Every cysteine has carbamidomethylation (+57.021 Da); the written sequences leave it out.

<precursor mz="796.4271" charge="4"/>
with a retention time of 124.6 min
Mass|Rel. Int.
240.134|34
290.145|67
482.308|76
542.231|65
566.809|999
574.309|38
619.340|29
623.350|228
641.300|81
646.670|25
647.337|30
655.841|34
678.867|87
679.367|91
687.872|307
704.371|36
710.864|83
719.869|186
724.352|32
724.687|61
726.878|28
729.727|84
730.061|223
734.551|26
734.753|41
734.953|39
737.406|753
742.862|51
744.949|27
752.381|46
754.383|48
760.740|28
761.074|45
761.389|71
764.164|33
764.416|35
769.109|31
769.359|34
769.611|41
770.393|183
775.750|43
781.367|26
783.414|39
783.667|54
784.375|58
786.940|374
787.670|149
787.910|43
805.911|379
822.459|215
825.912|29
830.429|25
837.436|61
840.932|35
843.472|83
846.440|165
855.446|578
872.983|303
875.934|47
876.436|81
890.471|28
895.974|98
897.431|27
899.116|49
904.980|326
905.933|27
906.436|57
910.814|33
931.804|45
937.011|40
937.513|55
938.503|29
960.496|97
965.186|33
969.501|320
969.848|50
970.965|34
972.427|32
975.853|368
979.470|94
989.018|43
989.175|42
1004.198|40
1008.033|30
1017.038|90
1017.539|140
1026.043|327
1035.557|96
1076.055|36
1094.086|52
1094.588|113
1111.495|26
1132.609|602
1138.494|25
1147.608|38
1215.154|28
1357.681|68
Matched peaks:
| m/z | ion |
|---|---|
| 240.134 | b2-H2O |
| 290.145 | y2 |
| 542.231 | y4 |
| 566.809 | y10++ |
| 574.309 | b10++ |
| 623.350 | y11++ |
| 641.300 | y5 |
| 646.670 | b17+++ |
| 655.841 | b11++ |
| 678.867 | y12-H2O++ |
| 679.367 | y18+++ |
| 687.872 | y12++ |
| 710.864 | b12-H2O++ |
| 719.869 | b12++ |
| 737.406 | y13++ |
| 754.383 | y6 |
| 761.389 | b13-H2O++ |
| 764.164 | y27++++ |
| 764.416 | y27++++ isotope |
| 770.393 | b13++ |
| 786.940 | y14++ |
| 805.911 | b14++ |
| 822.459 | y15++ |
| 846.440 | b15-H2O++ |
| 855.446 | b15++ |
| 872.983 | y16++ |
| 895.974 | b16-H2O++ |
| 904.980 | b16++ |
| 937.011 | y17++ |
| 937.513 | y17++ isotope |
| 938.503 | y8 |
| 960.496 | b17-H2O++ |
| 965.186 | b26+++ |
| 969.501 | b17++ |
| 975.853 | y26+++ |
| 1017.038 | b18-H2O++ |
| 1017.539 | y9-H2O |
| 1026.043 | b18++ |
| 1035.557 | y9 |
| 1076.055 | y19++ |
| 1132.609 | y10 |
| 1147.608 | b10 |
| 1215.154 | b22++ |
Suggested sequence: EKPVIQHSIDYQTAVVEIPPALIVHDDR - 99%
Modifications: none
Formula: C143H228N38O44
Precursor mass error: +0.7 ppm
Matched intensity: 75%
Protein match: Protein diaphanous homolog 2 (Diaph2, O70566)
Location: 62-89
Organism: Mus musculus
Neutral mass: 3181.679 Da
Stretches of unproven order: P3-I9, A21-L22, H25-D26, D27-R28

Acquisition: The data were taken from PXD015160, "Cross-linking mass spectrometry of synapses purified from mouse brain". organism=Mus musculus. The sample: material: hippocampal synaptosomes; treatment: DSSO cross-linking. The protease used was trypsin. For these measurements the instrument was LTQ Orbitrap and fragmentation was done by CID.